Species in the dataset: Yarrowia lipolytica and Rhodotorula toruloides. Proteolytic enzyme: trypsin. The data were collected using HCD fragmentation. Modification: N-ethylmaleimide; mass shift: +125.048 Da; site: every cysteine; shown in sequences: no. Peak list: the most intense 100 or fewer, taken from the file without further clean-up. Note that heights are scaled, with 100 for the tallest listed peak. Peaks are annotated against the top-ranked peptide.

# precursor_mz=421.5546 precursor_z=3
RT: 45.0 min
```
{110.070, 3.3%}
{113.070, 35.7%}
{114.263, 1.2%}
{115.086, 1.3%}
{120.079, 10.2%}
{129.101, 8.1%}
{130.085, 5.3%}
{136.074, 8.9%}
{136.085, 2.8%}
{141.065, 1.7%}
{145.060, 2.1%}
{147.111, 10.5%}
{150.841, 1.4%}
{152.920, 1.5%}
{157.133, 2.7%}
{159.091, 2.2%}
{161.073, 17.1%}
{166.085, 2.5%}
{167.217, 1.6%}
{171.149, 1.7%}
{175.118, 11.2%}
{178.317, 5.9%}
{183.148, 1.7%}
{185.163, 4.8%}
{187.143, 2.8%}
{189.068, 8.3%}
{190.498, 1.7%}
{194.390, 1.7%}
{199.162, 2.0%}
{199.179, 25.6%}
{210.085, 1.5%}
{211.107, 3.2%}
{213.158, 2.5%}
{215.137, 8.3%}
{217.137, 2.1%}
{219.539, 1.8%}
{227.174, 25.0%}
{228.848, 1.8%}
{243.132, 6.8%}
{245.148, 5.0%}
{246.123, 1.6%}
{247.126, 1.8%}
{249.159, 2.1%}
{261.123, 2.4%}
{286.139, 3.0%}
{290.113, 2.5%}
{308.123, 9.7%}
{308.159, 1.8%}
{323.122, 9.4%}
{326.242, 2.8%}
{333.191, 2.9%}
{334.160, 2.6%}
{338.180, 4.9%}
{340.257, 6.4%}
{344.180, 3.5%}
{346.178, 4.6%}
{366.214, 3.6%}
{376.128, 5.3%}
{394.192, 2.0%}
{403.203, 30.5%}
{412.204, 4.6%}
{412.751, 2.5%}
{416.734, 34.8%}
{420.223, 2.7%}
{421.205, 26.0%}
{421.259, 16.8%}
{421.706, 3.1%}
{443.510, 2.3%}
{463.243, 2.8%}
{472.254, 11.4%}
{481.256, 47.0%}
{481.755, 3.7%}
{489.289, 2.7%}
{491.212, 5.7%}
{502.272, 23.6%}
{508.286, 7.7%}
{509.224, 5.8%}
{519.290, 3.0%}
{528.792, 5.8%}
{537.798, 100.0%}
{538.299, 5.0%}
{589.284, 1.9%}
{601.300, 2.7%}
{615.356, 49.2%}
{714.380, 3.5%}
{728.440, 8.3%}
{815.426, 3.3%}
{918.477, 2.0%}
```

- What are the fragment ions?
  {"175.12": "y(1) +R", "489.29": "y(4) +TGR", "245.15": "y(4)++", "366.21": "y(6)++ +LE", "416.73": "y(7)++ +T", "481.26": "y(8)++ +E", "537.80": "y(9)++ +L", "189.07": "b(2) +GM", "601.30": "y(5)-NH3", "528.79": "y(9)-H2O++", "161.07": "a(2)", "344.18": "internal LET", "481.76": "y(8)++ M+1", "538.30": "y(9)++ M+1"}

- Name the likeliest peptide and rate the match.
  GMLETLETGRR (99%)

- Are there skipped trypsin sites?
  1; cleavage was missed after R10.